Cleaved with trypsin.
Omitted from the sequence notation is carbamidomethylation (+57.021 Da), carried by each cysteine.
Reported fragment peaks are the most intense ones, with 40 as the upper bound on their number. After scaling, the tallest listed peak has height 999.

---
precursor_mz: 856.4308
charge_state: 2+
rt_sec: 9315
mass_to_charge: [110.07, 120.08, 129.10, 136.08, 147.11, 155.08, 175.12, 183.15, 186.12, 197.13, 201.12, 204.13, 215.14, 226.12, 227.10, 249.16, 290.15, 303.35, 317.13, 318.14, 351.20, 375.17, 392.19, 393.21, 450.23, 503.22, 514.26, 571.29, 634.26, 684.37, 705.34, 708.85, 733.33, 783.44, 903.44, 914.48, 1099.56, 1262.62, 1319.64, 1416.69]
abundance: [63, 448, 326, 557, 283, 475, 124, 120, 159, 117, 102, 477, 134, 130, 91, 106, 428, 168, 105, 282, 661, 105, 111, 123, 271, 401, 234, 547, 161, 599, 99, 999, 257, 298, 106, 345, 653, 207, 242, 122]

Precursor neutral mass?
M = (m/z − 1.00728) × 2 = 1710.847 Da.

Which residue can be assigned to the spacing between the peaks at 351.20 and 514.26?
For a gap of 163.06, the match is tyrosine (Y), with residue mass 163.06.

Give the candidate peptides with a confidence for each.
- (pyro)-QIAPGYGQMVLGYFGK (0.99)

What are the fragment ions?
708.85 is y13(2+) | 351.20 is y3 | 1099.56 is y10 | 684.37 is y6 | 136.08 is immonium Y | 571.29 is y5 | 204.13 is y2 | 155.08 is int(PG) | 120.08 is immonium F | 503.22 is int(PGYGQ) | 914.48 is y8 | 129.10 is y1-H2O | 783.44 is y7 | 147.11 is y1 | 318.14 is int(PGY) | 450.23 is b5 | 1319.64 is y12 | 514.26 is y4 | 1262.62 is y11 | 634.26 is int(PGYGQM) | 186.12 is y2-H2O | 226.12 is int(APG) | 393.21 is b4 | 1416.69 is y13 | 197.13 is a2 | 317.13 is int(GQM) | 375.17 is int(PGYG)

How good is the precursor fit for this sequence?
By calculation the m/z is 856.4293, which means an error of +1.8 ppm.

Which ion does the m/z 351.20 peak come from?
At m/z 351.20: y3, corresponding to the last 3 residues (FGK), charge 1+.

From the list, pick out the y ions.
y1, y2, y3, y4, y5, y6, y7, y8, y10, y11, y12 and y13.